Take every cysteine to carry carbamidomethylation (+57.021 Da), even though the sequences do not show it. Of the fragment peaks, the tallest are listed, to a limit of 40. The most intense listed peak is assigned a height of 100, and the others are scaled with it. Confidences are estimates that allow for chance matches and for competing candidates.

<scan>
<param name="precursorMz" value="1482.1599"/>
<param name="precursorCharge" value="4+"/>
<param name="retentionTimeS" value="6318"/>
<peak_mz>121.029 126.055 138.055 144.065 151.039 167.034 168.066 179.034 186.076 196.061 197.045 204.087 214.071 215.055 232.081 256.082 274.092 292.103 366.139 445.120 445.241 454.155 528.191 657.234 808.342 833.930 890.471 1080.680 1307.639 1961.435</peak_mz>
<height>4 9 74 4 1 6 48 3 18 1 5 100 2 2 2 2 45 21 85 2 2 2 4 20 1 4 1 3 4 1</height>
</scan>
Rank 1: no confident match
Observed mass: 5924.610 Da

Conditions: Organism(s): Homo sapiens. Sample conditions: material: blood plasma; clinical group: intubated premature infant with lung injury. For digestion, trypsin was used. Fragmentation: HCD; instrument: Q Exactive.